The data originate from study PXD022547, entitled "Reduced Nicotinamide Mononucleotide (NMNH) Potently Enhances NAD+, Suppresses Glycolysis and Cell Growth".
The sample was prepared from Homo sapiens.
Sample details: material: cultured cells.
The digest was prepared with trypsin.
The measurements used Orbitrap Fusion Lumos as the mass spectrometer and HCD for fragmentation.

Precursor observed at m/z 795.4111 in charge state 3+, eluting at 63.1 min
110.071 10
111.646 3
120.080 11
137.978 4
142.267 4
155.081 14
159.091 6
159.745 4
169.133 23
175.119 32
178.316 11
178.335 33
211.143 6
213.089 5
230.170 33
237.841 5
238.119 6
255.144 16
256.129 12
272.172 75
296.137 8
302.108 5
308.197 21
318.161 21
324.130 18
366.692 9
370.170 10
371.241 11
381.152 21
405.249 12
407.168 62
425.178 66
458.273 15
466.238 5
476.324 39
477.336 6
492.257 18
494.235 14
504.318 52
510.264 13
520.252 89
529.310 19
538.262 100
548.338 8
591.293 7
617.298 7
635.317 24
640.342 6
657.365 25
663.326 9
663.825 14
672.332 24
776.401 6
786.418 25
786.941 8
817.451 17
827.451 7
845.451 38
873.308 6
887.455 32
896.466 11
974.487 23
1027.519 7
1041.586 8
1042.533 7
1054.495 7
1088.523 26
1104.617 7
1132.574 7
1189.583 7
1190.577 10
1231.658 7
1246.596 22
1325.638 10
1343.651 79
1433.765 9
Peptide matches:
* [Acetyl]-SGHTLPPLPVPGTNSTEQASVPR [99%]
PTMs: acetylation on the N-terminus
Intensity explained: 77%
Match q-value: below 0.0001
Protein match: Epiplakin (EPPK1, P58107)
Residues whose order the peaks leave open: S1-H3, P9-V10
Matched peaks: 175.119: y1, 272.172: y2, 371.241: y3, 458.273: y4, 529.310: y5, 657.365: y6, 786.418: y7, 887.455: y8, 974.487: y9, 1088.523: y10, 1189.583: y11, 1246.596: y12, 1343.651: y13, 672.332: y13²⁺, 324.130: b3, 425.178: b4, 213.089: b4²⁺, 538.262: b5, 635.317: b6, 318.161: b6²⁺, 366.692: b7²⁺, 845.451: b8, 1041.586: b10, 255.144: y2-NH3, 640.342: y6-NH3, 1325.638: y13-H2O, 663.326: y13-H2O²⁺, 663.825: y13-NH3²⁺, 407.168: b4-H2O, 520.252: b5-H2O, 617.298: b6-H2O, 827.451: b8-H2O, 296.137: a3, 510.264: a5, 817.451: a8, 155.081: int(PG), 211.143: int(LP), 238.119: int(PGT-H2O), 256.129: int(PGT), 308.197: int(LPP), 370.170: int(PGTN), 405.249: int(PPLP), 504.318: int(PPLPV), 110.071: H immonium, 1190.577: y11+i